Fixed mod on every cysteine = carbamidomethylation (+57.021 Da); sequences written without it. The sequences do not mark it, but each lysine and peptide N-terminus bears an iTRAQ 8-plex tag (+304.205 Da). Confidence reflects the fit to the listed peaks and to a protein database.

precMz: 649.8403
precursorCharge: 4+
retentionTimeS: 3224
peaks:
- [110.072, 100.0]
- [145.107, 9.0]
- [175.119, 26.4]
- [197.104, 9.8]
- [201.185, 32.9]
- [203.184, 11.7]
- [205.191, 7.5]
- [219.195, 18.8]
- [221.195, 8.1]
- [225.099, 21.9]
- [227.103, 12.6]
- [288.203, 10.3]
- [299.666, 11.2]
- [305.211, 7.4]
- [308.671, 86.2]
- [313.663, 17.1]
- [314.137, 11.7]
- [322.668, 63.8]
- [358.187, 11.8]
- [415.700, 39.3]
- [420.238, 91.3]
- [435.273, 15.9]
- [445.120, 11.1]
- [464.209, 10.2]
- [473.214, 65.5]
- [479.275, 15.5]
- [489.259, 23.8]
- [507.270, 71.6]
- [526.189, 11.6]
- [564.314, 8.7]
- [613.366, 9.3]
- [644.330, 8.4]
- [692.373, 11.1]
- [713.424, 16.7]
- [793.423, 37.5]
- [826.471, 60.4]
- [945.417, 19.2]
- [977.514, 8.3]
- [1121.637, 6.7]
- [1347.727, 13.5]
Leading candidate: DSHADDPESIKTQELFR
How sure: 99%
Molecular formula: C98[13C]14H178N30[15N]2O38; Calculated mass: 2595.3390 Da; Precursor error: -2.7 ppm; Share of listed intensity explained: 76%; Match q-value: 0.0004; Stretches of unproven order: P7-E8, S9-I10, L15-F16
Peak labels: 175.119 (y1), 435.273 (y3), 564.314 (y4), 692.373 (y5), 793.423 (y6), 613.366 (y7²⁺), 713.424 (y9²⁺), 826.471 (y11²⁺), 420.238 (b1), 507.270 (b2), 644.330 (b3), 322.668 (b3²⁺), 358.187 (b4²⁺), 415.700 (b5²⁺), 945.417 (b6), 473.214 (b6²⁺), 489.259 (b2-H2O), 313.663 (b3-H2O²⁺), 464.209 (b6-H2O²⁺), 479.275 (a2), 197.104 (internal-SH-CO), 225.099 (internal-SH), 227.103 (internal-PE), 314.137 (internal-PES), 110.072 (imm H), 305.211 (cleaved tag)

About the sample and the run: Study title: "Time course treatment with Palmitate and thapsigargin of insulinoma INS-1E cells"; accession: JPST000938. Species of origin: Rattus rattus. Recorded for this sample: material: INS-1E insulinoma cells; strain: INS-1E. Digest: trypsin. Data were collected with HCD fragmentation on LTQ Orbitrap Velos.